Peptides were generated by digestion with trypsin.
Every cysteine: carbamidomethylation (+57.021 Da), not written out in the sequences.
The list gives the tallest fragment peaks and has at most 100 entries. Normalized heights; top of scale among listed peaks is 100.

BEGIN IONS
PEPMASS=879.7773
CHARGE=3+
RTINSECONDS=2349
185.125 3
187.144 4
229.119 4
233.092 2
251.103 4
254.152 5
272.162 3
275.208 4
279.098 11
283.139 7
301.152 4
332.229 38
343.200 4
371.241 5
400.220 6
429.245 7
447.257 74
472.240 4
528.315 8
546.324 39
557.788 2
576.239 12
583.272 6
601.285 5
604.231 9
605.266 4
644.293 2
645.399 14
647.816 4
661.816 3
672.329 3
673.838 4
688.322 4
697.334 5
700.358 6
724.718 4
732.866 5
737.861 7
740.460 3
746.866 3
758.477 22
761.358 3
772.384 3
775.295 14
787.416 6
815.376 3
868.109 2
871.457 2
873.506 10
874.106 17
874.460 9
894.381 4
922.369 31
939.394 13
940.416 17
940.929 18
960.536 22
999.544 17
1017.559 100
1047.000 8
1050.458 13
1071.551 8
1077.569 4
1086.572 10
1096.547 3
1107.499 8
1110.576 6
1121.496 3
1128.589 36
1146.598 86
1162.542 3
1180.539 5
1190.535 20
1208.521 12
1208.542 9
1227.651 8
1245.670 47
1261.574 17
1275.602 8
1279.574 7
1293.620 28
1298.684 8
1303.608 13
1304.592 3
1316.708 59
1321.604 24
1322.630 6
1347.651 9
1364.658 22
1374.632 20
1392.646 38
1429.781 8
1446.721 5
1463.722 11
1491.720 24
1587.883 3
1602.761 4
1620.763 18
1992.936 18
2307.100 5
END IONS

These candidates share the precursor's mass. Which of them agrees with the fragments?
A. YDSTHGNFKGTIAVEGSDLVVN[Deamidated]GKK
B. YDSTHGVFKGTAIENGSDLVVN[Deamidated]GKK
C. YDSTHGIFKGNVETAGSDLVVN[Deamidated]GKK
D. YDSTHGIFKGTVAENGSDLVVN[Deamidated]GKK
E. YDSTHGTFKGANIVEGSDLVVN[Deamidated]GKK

YDSTHGNFKGTIAVEGSDLVVN[Deamidated]GKK, candidate A. The b and y ion matches total 26 for A, 14 for B, 14 for C, 14 for D and 20 for E.

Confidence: good
Labelled peaks: 1017.56 = y_10, 1146.60 = y_11, 447.26 = y_4, 1316.71 = y_13, 1245.67 = y_12, 546.32 = y_5, 1392.65 = b_13, 332.23 = y_3, 1128.59 = y_11-H2O, 922.37 = b_8, 1293.62 = a_12, 1321.60 = b_12, 1491.72 = b_14, 960.54 = y_9, 1364.66 = a_13, 758.48 = y_7, 1190.54 = b_11-H2O, 1374.63 = b_13-H2O, 1620.76 = b_15, 1992.94 = b_19, 940.42 = b_18^2, 874.11 = precursor-NH3^3, 999.54 = y_10-H2O, 645.40 = y_6, 775.30 = b_7, 1050.46 = b_9, 1303.61 = b_12-H2O, 576.24 = a_5, 1463.72 = a_14, 279.10 = b_2, 873.51 = y_8, 1208.54 = b_11, 604.23 = b_5, 1107.50 = b_10, 1227.65 = y_12-H2O, 1298.68 = y_13-H2O, 1429.78 = y_14, 429.25 = y_4-H2O, 737.86 = b_14-NH3^2, 400.22 = int VN[Deamidated]GK, 1180.54 = a_11, 254.15 = int GTI-H2O, 251.10 = a_2, 1602.76 = b_15-H2O, 301.15 = int N[Deamidated]GK, 688.32 = b_13-NH3^2, 343.20 = int GTIA, 1077.57 = y_21-NH3^2, 229.12 = int VE, 275.21 = y_2, 1304.59 = b_12-NH3, 272.16 = int GTI